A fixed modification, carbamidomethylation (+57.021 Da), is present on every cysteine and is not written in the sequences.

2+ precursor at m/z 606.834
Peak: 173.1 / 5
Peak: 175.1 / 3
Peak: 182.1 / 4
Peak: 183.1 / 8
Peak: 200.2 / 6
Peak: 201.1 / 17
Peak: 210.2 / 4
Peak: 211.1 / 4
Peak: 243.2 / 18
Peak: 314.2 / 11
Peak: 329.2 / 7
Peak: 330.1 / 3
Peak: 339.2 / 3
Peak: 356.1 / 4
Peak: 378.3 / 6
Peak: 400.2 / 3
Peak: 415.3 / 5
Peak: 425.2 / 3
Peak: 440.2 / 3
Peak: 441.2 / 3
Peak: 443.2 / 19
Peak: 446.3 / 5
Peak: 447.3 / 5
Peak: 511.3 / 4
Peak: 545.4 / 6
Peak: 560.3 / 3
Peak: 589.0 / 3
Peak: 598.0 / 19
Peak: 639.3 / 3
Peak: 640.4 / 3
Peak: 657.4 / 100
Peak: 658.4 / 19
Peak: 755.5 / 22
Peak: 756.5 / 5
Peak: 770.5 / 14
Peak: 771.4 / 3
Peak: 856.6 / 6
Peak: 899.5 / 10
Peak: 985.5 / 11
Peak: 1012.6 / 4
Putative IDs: {"AELEIPLGSGAR": 0.99}
Elemental formula: C52H89N15O18; Calculated mass: 1211.6510 Da; Intensity explained: 68%; Bond coverage: 7 of 11; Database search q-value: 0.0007; Protein: Outer membrane protein assembly factor BamA (bamA, A0ABU5LVK4); Precursor neutral mass: 1211.653 Da
Fragment matches:
173.1 a2
175.1 y1
183.1 b2-H2O
201.1 b2
314.2 b3
329.2 y7(2+)
415.3 a4
425.2 b4-H2O
443.2 b4
447.3 y5
560.3 y6
598.0 parent-H2O(2+)
639.3 y7-H2O
640.4 y7-NH3
657.4 y7
658.4 y7 iso1
770.5 y8
771.4 y8 iso1
899.5 y9
1012.6 y10

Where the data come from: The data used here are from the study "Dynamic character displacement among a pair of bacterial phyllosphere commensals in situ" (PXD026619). Species listed for the study: Rhizobium sp. Leaf68 and Sphingomonas sp. Leaf257. Peptides were generated by digestion with trypsin. Run on Orbitrap Fusion, fragmented with HCD. MS2 resolution: low (0.5 m/z tolerance).